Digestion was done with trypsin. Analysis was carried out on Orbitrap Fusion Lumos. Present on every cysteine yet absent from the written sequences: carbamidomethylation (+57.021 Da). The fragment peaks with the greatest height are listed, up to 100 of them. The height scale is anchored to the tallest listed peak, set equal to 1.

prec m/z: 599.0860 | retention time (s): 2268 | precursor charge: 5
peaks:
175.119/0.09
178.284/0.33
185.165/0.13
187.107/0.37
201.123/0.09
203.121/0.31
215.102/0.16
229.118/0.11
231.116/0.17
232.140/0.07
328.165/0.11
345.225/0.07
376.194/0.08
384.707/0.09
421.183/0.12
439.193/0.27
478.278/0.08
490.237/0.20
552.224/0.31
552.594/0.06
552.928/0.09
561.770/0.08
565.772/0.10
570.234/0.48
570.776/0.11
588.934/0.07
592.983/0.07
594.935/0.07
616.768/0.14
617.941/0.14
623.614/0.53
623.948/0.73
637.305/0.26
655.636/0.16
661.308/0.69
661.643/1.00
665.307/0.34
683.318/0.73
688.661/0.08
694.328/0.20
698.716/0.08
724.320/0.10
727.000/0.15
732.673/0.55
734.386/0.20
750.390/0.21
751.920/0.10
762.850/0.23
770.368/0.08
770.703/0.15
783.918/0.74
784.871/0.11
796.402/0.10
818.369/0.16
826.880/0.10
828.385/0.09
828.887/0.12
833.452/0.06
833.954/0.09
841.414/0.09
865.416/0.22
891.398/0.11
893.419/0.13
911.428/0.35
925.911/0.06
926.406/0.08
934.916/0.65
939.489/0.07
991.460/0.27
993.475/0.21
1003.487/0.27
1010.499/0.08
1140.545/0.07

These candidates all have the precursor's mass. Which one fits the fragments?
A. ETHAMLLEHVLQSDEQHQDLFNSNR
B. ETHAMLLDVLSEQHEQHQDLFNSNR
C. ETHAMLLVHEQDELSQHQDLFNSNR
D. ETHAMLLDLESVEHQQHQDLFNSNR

B

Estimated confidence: 0.99
Labelled peaks: 175.119: y1 | 376.194: y3 | 490.237: y4 | 637.305: y5 | 750.390: y6 | 865.416: y7 | 993.475: y8 | 565.772: y9^2 | 762.850: y12^2 | 826.880: y13^2 | 891.398: y14^2 | 934.916: y15^2 | 623.614: y15^3 | 991.460: y16^2 | 661.308: y16^3 | 732.673: y18^3 | 770.368: y19^3 | 439.193: b4 | 570.234: b5 | 683.318: b6 | 796.402: b7 | 911.428: b8 | 1010.499: b9 | 818.369: y13-NH3^2 | 925.911: y15-H2O^2 | 926.406: y15-NH3^2 | 421.183: b4-H2O | 552.224: b5-H2O | 665.307: b6-H2O | 893.419: b8-H2O | 187.107: DV-CO internal | 201.123: LS internal | 215.102: DV internal | 229.118: LD internal | 623.948: y15^3 isotope | 661.643: y16^3 isotope | 770.703: y19^3 isotope